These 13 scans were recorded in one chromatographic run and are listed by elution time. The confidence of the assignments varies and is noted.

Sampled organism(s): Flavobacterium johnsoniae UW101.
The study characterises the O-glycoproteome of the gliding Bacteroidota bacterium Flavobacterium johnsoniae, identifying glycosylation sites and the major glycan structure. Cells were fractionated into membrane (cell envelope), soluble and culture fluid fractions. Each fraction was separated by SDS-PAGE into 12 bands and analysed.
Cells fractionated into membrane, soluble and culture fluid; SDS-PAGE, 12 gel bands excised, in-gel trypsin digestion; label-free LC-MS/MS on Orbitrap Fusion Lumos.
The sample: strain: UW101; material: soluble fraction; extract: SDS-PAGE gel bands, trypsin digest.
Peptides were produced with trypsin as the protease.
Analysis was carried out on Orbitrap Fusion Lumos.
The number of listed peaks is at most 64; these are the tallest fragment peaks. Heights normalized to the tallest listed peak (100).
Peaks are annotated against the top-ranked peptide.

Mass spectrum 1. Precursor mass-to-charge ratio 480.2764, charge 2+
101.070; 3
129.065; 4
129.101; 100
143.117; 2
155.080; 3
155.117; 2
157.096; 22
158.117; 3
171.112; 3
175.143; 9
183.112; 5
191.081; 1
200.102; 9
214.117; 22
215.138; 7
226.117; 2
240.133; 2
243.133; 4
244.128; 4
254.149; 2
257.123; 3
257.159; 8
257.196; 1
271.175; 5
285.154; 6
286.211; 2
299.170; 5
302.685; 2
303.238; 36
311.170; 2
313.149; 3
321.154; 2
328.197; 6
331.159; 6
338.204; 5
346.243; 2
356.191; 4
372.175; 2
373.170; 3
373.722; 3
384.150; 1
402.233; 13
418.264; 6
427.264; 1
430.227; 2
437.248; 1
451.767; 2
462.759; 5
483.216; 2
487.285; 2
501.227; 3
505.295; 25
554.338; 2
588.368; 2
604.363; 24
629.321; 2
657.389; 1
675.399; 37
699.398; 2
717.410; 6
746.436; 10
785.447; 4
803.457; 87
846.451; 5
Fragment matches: 175.143 = y1 +K[Dimethyl]; 303.238 = y2 +K; 418.264 = y3 +D; 505.295 = y4 +S; 604.363 = y5 +V; 302.685 = y5++; 675.399 = y6 +A; 338.204 = y6++; 746.436 = y7 +A; 373.722 = y7++; 803.457 = y8 +G; 402.233 = y8++; 451.767 = y9++ +V; 157.096 = b2 +GV; 214.117 = b3 +G; 285.154 = b4 +A; 356.191 = b5 +A; 158.117 = y1-NH3; 286.211 = y2-NH3; 487.285 = y4-H2O; 657.389 = y6-H2O; 785.447 = y8-H2O; 437.248 = b6-H2O; 129.101 = a2; 257.159 = a4; 328.197 = a5; 101.070 = internal-GA-CO; 129.065 = internal-GA; 143.117 = internal-AV-CO; 171.112 = internal-AV; 200.102 = internal-GAA; 244.128 = internal-DK; 299.170 = internal-VGAA; 313.149 = internal-SDK-H2O; 331.159 = internal-SDK; 373.170 = internal-AVSD; 430.227 = internal-VSDK
Call: GVGAAVSDKK[Dimethyl]
Confidence in the match: 0.50
Other candidates: GVGAAVSDK[Dimethyl]K, probability 0.40

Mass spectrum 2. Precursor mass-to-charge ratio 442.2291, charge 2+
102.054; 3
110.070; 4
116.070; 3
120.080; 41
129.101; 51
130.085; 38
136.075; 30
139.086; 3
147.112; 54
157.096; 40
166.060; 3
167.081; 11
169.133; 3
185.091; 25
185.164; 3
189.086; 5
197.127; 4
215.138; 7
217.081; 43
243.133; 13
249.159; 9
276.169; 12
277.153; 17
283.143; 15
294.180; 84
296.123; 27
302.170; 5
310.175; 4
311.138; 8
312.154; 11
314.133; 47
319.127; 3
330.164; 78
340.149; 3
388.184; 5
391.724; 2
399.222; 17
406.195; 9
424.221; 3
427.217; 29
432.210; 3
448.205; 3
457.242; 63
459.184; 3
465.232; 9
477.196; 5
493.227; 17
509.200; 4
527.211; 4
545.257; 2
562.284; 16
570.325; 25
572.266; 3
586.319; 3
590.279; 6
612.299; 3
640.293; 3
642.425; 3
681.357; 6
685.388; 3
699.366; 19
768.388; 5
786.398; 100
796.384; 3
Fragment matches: 147.112 = y1 +K; 294.180 = y2 +F; 457.242 = y3 +Y; 570.325 = y4 +I; 699.366 = y5 +E; 786.398 = y6 +S; 185.091 = b2 +PS; 314.133 = b3 +E; 427.217 = b4 +I; 590.279 = b5 +Y; 129.101 = y1-H2O; 130.085 = y1-NH3; 276.169 = y2-H2O; 277.153 = y2-NH3; 681.357 = y5-H2O; 768.388 = y6-H2O; 167.081 = b2-H2O; 296.123 = b3-H2O; 572.266 = b5-H2O; 157.096 = a2; 399.222 = a4; 562.284 = a5; 189.086 = internal-SE-CO; 215.138 = internal-EI-CO; 217.081 = internal-SE; 243.133 = internal-EI; 283.143 = internal-YF-CO; 311.138 = internal-YF; 312.154 = internal-SEI-H2O; 330.164 = internal-SEI; 388.184 = internal-EIY-H2O; 406.195 = internal-EIY; 424.221 = internal-IYF; 493.227 = internal-SEIY; 102.054 = imm. E; 120.080 = imm. F; 136.075 = imm. Y
Call: PSEIYFK
Confidence in the match: 0.99
Other candidates: none in contention

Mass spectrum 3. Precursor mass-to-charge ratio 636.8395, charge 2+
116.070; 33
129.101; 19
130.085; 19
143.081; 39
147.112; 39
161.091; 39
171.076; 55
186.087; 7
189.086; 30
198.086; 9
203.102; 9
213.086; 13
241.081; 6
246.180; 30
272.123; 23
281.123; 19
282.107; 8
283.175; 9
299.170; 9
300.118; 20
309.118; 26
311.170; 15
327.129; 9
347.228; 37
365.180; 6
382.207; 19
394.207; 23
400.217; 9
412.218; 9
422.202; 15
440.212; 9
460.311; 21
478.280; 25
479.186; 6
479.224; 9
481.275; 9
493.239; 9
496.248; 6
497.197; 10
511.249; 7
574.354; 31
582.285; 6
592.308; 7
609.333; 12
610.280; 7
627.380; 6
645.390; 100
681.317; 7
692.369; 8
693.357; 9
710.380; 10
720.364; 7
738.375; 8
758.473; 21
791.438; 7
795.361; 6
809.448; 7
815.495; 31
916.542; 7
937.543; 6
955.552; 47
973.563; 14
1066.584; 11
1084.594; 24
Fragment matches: 147.112 = y1 +K; 246.180 = y2 +V; 347.228 = y3 +T; 460.311 = y4 +L; 574.354 = y5 +N; 645.390 = y6 +A; 758.473 = y7 +I; 815.495 = y8 +G; 916.542 = y9 +T; 973.563 = y10 +G; 1084.594 = y11 +E[Dehydrated]; 189.086 = b2 +ST; 300.118 = b3 +E[Dehydrated]; 129.101 = y1-H2O; 130.085 = y1-NH3; 627.380 = y6-H2O; 955.552 = y10-H2O; 478.280 = y10-H2O++; 1066.584 = y11-H2O; 171.076 = b2-H2O; 282.107 = b3-H2O; 497.197 = b6-H2O; 610.280 = b7-H2O; 681.317 = b8-H2O; 795.361 = b9-H2O; 161.091 = a2; 272.123 = a3; 186.087 = internal-AN; 213.086 = internal-TE[Dehydrated]; 299.170 = internal-IAN; 327.129 = internal-E[Dehydrated]GTG; 400.217 = internal-ANLT
Call: STE[Dehydrated]GTGIANLTVK
Confidence in the match: 0.80
Other candidates: STEGT[Dehydrated]GIANLTVK, probability 0.05

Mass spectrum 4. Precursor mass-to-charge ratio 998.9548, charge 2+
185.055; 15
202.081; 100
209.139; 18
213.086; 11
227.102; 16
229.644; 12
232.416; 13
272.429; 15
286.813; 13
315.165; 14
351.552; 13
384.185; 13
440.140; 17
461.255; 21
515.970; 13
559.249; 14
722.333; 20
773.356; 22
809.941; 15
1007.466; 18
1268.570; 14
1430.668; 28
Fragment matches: 722.333 = y6; 1007.466 = y9 +AVD; 1268.570 = y11 +FN; 202.081 = b2 +SN; 315.165 = b3 +L; 1430.668 = y13-CH4SO; 185.055 = b2-NH3; 384.185 = b4-H2O; 227.102 = internal-PE; 559.249 = internal-PEFNA
Call: SNLSTPEFNAVDTE[Methyl]M[Oxidation]SPK
Confidence in the match: 0.35
Other candidates: none in contention

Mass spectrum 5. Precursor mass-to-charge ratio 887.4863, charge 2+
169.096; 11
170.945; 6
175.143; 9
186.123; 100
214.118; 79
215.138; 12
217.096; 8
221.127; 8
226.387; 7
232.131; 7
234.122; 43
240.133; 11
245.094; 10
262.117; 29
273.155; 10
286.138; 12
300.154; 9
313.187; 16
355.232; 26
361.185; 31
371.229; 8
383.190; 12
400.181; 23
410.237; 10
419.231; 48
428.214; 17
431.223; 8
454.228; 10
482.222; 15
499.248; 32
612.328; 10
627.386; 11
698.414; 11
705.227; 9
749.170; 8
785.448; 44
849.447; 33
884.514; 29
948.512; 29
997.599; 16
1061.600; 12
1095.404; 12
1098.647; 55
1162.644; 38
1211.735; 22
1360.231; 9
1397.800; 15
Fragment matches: nothing assigned
Call: no peptide assigned

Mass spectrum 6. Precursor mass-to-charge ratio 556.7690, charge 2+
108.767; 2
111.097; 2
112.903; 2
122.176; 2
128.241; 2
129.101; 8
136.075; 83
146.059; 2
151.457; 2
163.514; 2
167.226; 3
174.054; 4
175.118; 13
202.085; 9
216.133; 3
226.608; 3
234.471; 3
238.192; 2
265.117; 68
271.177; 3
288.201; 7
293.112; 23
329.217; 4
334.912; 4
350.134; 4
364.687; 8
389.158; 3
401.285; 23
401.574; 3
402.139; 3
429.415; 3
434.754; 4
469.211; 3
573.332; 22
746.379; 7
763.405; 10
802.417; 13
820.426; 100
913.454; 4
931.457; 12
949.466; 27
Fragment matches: 175.118 = y1 +R; 288.201 = y2 +L; 401.285 = y3 +I; 573.332 = y5 +GD; 763.405 = y6 +W[Trp->Kynurenin]; 820.426 = y7 +G; 949.466 = y8 +E; 293.112 = b2 +YE; 350.134 = b3 +G; 271.177 = y2-NH3; 746.379 = y6-NH3; 802.417 = y7-H2O; 931.457 = y8-H2O; 265.117 = a2; 136.075 = imm. Y
Call: YEGW[Trp->Kynurenin]GDILR
Confidence in the match: 0.90
Other candidates: none in contention

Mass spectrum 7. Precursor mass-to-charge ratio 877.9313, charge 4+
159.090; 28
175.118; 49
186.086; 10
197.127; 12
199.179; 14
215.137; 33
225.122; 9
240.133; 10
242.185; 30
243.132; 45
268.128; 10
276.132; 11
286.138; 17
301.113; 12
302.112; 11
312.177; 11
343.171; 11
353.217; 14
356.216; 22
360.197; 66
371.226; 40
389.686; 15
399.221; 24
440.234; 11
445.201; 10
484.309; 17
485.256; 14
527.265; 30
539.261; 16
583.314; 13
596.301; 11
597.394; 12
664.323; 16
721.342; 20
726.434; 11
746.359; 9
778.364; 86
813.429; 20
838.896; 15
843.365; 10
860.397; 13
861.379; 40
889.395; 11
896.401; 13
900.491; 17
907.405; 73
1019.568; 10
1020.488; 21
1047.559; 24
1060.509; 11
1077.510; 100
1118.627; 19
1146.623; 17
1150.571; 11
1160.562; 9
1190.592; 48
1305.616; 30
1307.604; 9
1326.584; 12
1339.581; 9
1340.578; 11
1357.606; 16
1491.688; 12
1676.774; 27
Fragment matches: 175.118 = y1 +R; 312.177 = y2 +H; 440.234 = y3 +Q; 527.265 = y4 +S; 664.323 = y5 +H; 721.342 = y6 +G; 778.364 = y7 +G; 389.686 = y7++; 907.405 = y8 +E; 1020.488 = y9 +L; 1077.510 = y10 +G; 539.261 = y10++; 1190.592 = y11 +L; 1305.616 = y12 +D; 1491.688 = y13 +W; 746.359 = y13++; 1676.774 = y15 +GQ; 838.896 = y15++; 896.401 = y16++ +N[Deamidated]; 242.185 = b2 +LK; 371.226 = b3 +E; 484.309 = b4 +L; 597.394 = b5 +I; 726.434 = b6 +E; 889.395 = y8-H2O; 445.201 = y8-H2O++; 1326.584 = y24-NH3++; 353.217 = b3-H2O; 186.086 = internal-GQ; 215.137 = internal-EL-CO; 225.122 = internal-EL-H2O; 243.132 = internal-EL; 286.138 = internal-DLG; 301.113 = internal-QN[Deamidated]G; 302.112 = internal-WD; 356.216 = internal-ELI; 399.221 = internal-DLGL; 485.256 = internal-ELIE; 159.090 = imm. W
Call: LKELIEIGTSFDKNQN[Deamidated]GQWDLGLEGGHSQHR isolated at M+1
Confidence in the match: 0.90
Other candidates: none in contention

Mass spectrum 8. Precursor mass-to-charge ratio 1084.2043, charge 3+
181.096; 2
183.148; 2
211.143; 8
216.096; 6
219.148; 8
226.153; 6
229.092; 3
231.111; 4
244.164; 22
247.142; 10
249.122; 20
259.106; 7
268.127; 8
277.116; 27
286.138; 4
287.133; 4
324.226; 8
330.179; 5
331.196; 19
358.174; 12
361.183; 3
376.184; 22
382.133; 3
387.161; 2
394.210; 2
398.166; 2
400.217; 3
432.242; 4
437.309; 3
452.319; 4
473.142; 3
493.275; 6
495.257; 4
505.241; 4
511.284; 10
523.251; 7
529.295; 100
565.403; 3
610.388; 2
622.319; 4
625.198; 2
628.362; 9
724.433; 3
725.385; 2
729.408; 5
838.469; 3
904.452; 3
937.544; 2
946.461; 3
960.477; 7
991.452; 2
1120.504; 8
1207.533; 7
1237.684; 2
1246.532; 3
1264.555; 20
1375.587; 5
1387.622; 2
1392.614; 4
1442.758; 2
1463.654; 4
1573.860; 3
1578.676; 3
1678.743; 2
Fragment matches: 244.164 = y2 +PK; 331.196 = y3 +S; 432.242 = y4 +T; 529.295 = y5 +P; 628.362 = y6 +V; 729.408 = y7 +T; 960.477 = y9 +GC[Propionamide]; 1120.504 = y10 +C[Carbamidomethyl]; 1207.533 = y11 +S; 1264.555 = y12 +G; 1392.614 = y13 +Q; 1463.654 = y14 +A; 1678.743 = y16 +TN; 277.116 = b2 +EF; 376.184 = b3 +V; 523.251 = b4 +F; 622.319 = b5 +V; 226.153 = y2-H2O; 511.284 = y5-H2O; 1375.587 = y13-NH3; 259.106 = b2-H2O; 358.174 = b3-H2O; 505.241 = b4-H2O; 991.452 = b9-NH3; 1442.758 = b13-NH3; 249.122 = a2; 495.257 = a4; 183.148 = internal-PL-CO; 211.143 = internal-PL; 216.096 = internal-TN; 219.148 = internal-FV-CO; 229.092 = internal-NN; 247.142 = internal-FV; 268.127 = internal-PTS-H2O; 286.138 = internal-PTS; 287.133 = internal-TNA; 324.226 = internal-PLI; 361.183 = internal-FVN; 387.161 = internal-NNGT; 394.210 = internal-FVF; 400.217 = internal-ITNA; 437.309 = internal-PLII; 452.319 = internal-KPLI; 493.275 = internal-FVFV
Call: EFVFVNNGTKPLIITNAQGSC[Carbamidomethyl]GC[Propionamide]TVPTSPK
Confidence in the match: 0.75
Other candidates: none in contention

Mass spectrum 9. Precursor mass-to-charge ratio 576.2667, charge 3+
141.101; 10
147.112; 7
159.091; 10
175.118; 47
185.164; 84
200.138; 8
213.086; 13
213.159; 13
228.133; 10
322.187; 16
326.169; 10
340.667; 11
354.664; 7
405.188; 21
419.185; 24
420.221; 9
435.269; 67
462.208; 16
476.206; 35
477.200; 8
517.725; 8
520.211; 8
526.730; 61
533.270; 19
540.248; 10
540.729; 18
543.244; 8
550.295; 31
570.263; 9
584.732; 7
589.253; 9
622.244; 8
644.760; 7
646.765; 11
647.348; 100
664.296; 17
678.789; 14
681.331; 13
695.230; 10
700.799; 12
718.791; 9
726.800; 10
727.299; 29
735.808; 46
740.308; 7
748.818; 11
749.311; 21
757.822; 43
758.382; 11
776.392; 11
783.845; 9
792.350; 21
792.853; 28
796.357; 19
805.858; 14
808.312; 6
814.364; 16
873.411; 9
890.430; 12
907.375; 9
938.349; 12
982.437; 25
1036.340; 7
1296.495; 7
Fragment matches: 175.118 = y1 +R; 322.187 = y2 +F; 435.269 = y3 +I; 550.295 = y4 +D; 647.348 = y5 +P; 776.392 = y6 +E; 890.430 = y7 +N; 700.799 = y11++; 757.822 = y12++ +N; 814.364 = y13++ +I; 543.244 = y13+++; 213.159 = b2 +VI; 533.270 = y4-NH3; 758.382 = y6-H2O; 873.411 = y7-NH3; 584.732 = y9-H2O++; 748.818 = y12-H2O++; 749.311 = y12-NH3++; 185.164 = a2; 570.263 = prec-H2O+++; 200.138 = internal-IN-CO; 213.086 = internal-PD; 228.133 = internal-IN; 326.169 = internal-PDI
Call: VINLTEENEPDIFR and a calcium ion in place of two protons (+37.947 Da), position not fixed by the fragments
Confidence in the match: 0.90
Other candidates: none in contention

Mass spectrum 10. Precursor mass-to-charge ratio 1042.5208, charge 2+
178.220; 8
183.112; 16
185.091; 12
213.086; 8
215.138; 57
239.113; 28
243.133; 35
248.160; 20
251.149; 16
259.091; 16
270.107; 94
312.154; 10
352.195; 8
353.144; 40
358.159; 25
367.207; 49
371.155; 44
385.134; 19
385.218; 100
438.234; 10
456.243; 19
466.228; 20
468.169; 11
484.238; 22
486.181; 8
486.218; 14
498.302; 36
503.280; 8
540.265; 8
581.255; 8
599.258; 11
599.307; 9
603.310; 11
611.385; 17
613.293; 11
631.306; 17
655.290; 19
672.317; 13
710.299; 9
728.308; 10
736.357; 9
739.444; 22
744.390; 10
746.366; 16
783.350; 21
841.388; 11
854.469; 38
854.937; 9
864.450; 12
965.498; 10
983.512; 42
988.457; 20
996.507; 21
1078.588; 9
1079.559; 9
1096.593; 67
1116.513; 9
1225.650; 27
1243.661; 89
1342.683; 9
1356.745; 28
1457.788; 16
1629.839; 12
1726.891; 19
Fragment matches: 248.160 = y2 +TK; 385.218 = y3 +H; 498.302 = y4 +I; 611.385 = y5 +L; 739.444 = y6 +Q; 854.469 = y7 +D; 983.512 = y8 +E; 1096.593 = y9 +L; 1243.661 = y10 +F; 1356.745 = y11 +L; 1457.788 = y12 +T; 1629.839 = y14 +GD; 1726.891 = y15 +P; 243.133 = b2 +VE[Methyl]; 358.159 = b3 +D; 728.308 = b7; 841.388 = b8 +L; 988.457 = b9 +F; 367.207 = y3-H2O; 965.498 = y8-H2O; 1078.588 = y9-H2O; 1079.559 = y9-NH3; 1225.650 = y10-H2O; 854.937 = y15-H2O++; 710.299 = b7-H2O; 215.138 = a2; 185.091 = internal-DP-CO; 213.086 = internal-DP; 239.113 = internal-HT; 251.149 = internal-IH; 259.091 = internal-E[Methyl]D; 270.107 = internal-DPG; 352.195 = internal-IHT; 371.155 = internal-PGDT; 385.134 = internal-DPGD; 484.238 = internal-PGDTL; 486.218 = internal-LEDQ; 631.306 = internal-PGDTLF
Call: VE[Methyl]DPGDTLFLEDQLIHTK
Confidence in the match: 0.90
Other candidates: none in contention

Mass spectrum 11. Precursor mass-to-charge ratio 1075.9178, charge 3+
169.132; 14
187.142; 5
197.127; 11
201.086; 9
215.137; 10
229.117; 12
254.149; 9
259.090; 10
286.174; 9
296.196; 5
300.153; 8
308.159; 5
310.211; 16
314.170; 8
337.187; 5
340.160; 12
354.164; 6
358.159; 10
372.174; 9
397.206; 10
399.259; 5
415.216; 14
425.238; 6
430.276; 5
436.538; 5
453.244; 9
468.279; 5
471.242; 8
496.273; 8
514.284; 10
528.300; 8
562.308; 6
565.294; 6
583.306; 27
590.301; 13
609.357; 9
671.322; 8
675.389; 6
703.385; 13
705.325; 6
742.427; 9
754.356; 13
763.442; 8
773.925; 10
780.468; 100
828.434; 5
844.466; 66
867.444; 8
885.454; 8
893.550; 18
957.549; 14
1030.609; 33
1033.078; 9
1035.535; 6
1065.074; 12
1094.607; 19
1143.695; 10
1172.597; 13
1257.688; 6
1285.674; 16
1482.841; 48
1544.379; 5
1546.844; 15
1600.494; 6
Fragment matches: 430.276 = y3 +VQR[Dimethyl]; 844.466 = y7; 957.549 = y8 +I; 1094.607 = y9 +H; 1546.844 = y13; 773.925 = y13++; 1065.074 = y19++; 215.137 = b2 +IT; 399.259 = b4 +IA; 528.300 = b5 +E; 885.454 = b8 +VEE; 337.187 = y5-NH3++; 780.468 = y7-CH4SO; 893.550 = y8-CH4SO; 1030.609 = y9-CH4SO; 1143.695 = y10-CH4SO; 1482.841 = y13-CH4SO; 1033.078 = y19-CH4SO++; 197.127 = b2-H2O; 310.211 = b3-H2O; 609.357 = b6-H2O; 867.444 = b8-H2O; 187.142 = a2; 254.149 = internal-PVG; 286.174 = internal-TIA; 296.196 = internal-VPV; 300.153 = internal-AEV; 314.170 = internal-IAE; 340.160 = internal-PNQ; 354.164 = internal-EEL-H2O; 358.159 = internal-EVE; 372.174 = internal-EEL; 415.216 = internal-TIAE; 453.244 = internal-PNQI; 468.279 = internal-PVGTL; 471.242 = internal-VEEL; 583.306 = internal-PVGTLD; 590.301 = internal-PNQIH; 703.385 = internal-PNQIHI
Call: ITIAEVEELVPVGTLDPNQIHIPGIM[Oxidation]VQR[Dimethyl]
Confidence in the match: 0.30
Other candidates: ITIAEVEELVPVGTLDPNQIHIP[Oxidation]GIMVQR[Dimethyl], probability 0.10

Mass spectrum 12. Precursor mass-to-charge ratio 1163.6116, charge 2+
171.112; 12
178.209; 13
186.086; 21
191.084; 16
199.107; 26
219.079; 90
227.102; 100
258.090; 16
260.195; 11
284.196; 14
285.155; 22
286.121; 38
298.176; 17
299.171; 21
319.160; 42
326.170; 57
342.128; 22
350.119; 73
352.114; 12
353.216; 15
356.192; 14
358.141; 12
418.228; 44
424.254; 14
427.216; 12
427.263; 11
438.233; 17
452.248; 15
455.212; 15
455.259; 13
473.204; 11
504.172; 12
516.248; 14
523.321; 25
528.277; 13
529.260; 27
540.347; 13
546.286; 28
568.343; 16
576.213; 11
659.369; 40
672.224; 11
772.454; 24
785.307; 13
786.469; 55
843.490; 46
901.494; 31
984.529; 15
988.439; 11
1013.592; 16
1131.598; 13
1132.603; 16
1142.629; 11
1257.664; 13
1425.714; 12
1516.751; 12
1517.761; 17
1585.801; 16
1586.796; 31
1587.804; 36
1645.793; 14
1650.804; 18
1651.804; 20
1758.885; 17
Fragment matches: 319.160 = y3 +GDK; 418.228 = y4 +V; 546.286 = y5 +Q; 659.369 = y6 +L; 772.454 = y7 +L; 843.490 = y8 +A; 1013.592 = y10 +GI; 1142.629 = y11 +E; 1257.664 = y12 +D; 1516.751 = y14 +GW[Oxidation]; 1645.793 = y15 +E; 1758.885 = y16 +I; 171.112 = b2 +LG; 284.196 = b3 +I; 568.343 = b6 +GQV; 528.277 = y5-H2O; 529.260 = y5-NH3; 452.248 = b5-NH3; 540.347 = a6; 285.155 = internal-GQV; 299.171 = internal-IGQ; 356.192 = internal-GIGQ; 504.172 = internal-EGW[Oxidation]D; 1517.761 = y14 isotope
Call: LGIGQVIEGW[Oxidation]DEGIALLQVGDK
Confidence in the match: 0.75
Other candidates: none in contention

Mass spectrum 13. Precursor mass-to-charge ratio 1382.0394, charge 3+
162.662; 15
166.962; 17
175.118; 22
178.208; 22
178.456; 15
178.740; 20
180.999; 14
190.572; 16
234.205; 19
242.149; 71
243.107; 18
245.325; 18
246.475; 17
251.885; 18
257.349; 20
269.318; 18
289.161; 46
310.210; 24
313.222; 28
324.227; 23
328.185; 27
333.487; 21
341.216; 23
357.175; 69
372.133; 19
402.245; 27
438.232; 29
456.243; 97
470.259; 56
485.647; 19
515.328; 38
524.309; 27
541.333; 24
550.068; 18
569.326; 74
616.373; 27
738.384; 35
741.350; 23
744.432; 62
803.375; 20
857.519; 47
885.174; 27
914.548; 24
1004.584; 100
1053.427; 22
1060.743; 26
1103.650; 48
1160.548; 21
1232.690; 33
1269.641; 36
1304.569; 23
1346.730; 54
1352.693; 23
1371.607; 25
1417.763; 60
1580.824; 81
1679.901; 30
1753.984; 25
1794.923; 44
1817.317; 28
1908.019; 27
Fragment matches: 175.118 = y1 +R; 289.161 = y2 +N; 402.245 = y3 +I; 515.328 = y4 +L; 616.373 = y5 +T; 744.432 = y6 +Q; 857.519 = y7 +I; 1004.584 = y8 +F; 1103.650 = y9 +V; 1232.690 = y10 +E; 1346.730 = y11 +N; 1417.763 = y12 +A; 1580.824 = y13 +Y; 1679.901 = y14 +V; 1794.923 = y15 +D; 1908.019 = y16 +L; 242.149 = b3 +AGL; 341.216 = b4 +V; 456.243 = b5 +D; 569.326 = b6 +I; 438.232 = b5-H2O; 313.222 = a4; 541.333 = a6; 243.107 = internal-QN; 328.185 = internal-LVD
Call: AGLVDIIGAAGEQNIQGEDQQKLDVYANEVFIQTLINR isolated at M+1
Confidence in the match: 0.70
Other candidates: AGLVDIIGAAGEQN[Deamidated]IQGEDQQKLDVYANEVFIQTLINR, probability 0.15